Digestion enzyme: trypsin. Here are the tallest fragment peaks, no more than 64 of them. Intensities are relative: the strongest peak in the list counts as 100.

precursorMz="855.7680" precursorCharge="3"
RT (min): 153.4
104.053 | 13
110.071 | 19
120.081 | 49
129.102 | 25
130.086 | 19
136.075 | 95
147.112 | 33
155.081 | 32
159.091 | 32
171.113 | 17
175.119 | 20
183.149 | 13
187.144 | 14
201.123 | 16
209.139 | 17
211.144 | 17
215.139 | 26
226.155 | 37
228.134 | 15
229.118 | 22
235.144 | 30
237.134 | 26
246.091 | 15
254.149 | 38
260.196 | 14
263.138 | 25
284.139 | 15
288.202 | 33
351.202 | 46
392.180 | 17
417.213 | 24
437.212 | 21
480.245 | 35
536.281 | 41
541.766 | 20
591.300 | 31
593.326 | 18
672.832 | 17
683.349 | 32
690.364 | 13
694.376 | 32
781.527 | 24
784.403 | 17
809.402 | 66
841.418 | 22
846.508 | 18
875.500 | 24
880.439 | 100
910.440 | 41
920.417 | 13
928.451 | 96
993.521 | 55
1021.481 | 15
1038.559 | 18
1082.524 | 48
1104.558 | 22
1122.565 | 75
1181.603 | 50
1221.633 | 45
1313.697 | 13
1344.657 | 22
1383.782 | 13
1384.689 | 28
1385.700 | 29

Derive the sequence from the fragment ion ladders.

With m/z 855.7680 and charge 3+, the precursor has a neutral mass of 2564.282 Da.

For the y series, read from the C-terminus and start from water plus a proton (19.018):
y1 147.112: +128.094 = K
y3 351.202: +204.090 = a gap that fits F + G (order open)
y4 480.245: +129.043 = E
y5 593.326: +113.081 = L/I
y6 694.376: +101.050 = T
y7 809.402: +115.026 = D
y8 880.439: +71.037 = A
y9 993.521: +113.082 = L/I
y10 1122.565: +129.044 = E
y11 1221.633: +99.068 = V
y12 1384.689: +163.056 = Y
Intact peptide (MH+) less the final y ion: 1180.60 = an open gap

b series, read from the N-terminus, starting from a proton (1.007):
b2 237.134: +236.127 = a gap that fits H + V (order open)
b4 437.212: +200.078 = a gap that fits A + E (order open)
b5 536.281: +99.069 = V
b6 683.349: +147.068 = F
b7 784.403: +101.054 = T
b8 841.418: +57.015 = G
b9 928.451: +87.033 = S
b11 1082.524: +154.073 = a gap that fits G + P (order open)
b12 1181.603: +99.079 = V
b13 1344.657: +163.054 = Y

Partial sequence: <gap 236.127><gap 200.078>VFTGS<gap 154.073>VYVELADTLE<gap 204.090>K. Mass does not tell L from I, so L stands for either.

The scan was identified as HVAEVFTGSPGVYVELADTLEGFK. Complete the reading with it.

236.127 Da is HV, whose residues add up to 236.127.
200.078 Da is AE, whose residues add up to 200.080.
154.073 Da is PG, whose residues add up to 154.074.
204.090 Da is GF, whose residues add up to 204.090.
Calculated mass 2564.280 Da; observed 2564.282 Da.

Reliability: confident, 99%
Annotation: 147.112 -> y1; 351.202 -> y3; 480.245 -> y4; 593.326 -> y5; 694.376 -> y6; 809.402 -> y7; 880.439 -> y8; 993.521 -> y9; 1122.565 -> y10; 1221.633 -> y11; 1384.689 -> y12; 237.134 -> b2; 437.212 -> b4; 536.281 -> b5; 683.349 -> b6; 784.403 -> b7; 841.418 -> b8; 928.451 -> b9; 1082.524 -> b11; 541.766 -> b11++; 1181.603 -> b12; 591.300 -> b12++; 1344.657 -> b13; 672.832 -> b13++; 129.102 -> y1-H2O; 130.086 -> y1-NH3; 1104.558 -> y10-H2O; 910.440 -> b9-H2O; 209.139 -> a2; 155.081 -> int PG; 171.113 -> int VA; 187.144 -> int TL-CO; 201.123 -> int EV-CO; 215.139 -> int TL; 229.118 -> int EV; 235.144 -> int VY-CO; 254.149 -> int PGV; 263.138 -> int VY; 392.180 -> int YVE; 417.213 -> int PGVY; 110.071 -> imm(H); 120.081 -> imm(F); 136.075 -> imm(Y); 1385.700 -> y12 13C